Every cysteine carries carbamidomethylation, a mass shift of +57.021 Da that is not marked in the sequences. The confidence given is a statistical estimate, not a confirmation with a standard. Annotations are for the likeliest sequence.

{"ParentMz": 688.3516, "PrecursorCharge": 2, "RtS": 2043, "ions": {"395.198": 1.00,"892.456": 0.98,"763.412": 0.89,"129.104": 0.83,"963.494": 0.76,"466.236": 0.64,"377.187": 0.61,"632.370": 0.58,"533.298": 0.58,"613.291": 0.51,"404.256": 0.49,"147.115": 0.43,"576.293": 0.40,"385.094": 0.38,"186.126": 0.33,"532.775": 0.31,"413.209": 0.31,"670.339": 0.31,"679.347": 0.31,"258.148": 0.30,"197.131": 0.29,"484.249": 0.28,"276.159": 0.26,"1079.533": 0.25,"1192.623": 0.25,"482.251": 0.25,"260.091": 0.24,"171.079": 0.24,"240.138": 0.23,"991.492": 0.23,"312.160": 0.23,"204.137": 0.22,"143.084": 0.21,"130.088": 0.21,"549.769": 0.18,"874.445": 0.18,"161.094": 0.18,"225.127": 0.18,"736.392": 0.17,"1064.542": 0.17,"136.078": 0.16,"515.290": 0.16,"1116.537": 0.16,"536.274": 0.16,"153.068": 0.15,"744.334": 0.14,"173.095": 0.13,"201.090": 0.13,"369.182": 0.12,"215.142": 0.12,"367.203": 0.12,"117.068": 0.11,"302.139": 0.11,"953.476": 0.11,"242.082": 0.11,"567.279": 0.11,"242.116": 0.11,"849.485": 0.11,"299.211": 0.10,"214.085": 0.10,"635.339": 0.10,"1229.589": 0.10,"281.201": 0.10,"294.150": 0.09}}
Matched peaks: 147.115: y1 +K | 276.159: y2 +E | 404.256: y3 +K | 533.298: y4 +E | 632.370: y5 +V | 763.412: y6 +M | 892.456: y7 +E | 963.494: y8 +A | 482.251: y8 2+ | 1064.542: y9 +T | 532.775: y9 2+ | 576.293: y10 2+ +S | 225.127: b2 +[Glu->pyro-Glu]-EL | 312.160: b3 +S | 413.209: b4 +T | 484.249: b5 +A | 613.291: b6 +E | 744.334: b7 +M | 1229.589: b11 | 129.104: y1-H2O | 130.088: y1-NH3 | 258.148: y2-H2O | 515.290: y4-H2O | 874.445: y7-H2O | 294.150: b3-H2O | 395.198: b4-H2O | 466.236: b5-H2O | 197.131: a2 | 679.347: p-H2O 2+ | 173.095: int. TA | 201.090: int. AE | 302.139: int. TAE
Peptide call: [Glu->pyro-Glu]-ELSTAEMVEKEK, medium, 75%

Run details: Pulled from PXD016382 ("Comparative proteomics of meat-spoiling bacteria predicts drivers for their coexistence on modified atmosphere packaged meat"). Conditions of this sample: material: bacterial cells; medium: meat simulation medium; time: exponential growth phase. Proteolytic enzyme: trypsin. Acquisition: HCD on Q Exactive HF-X.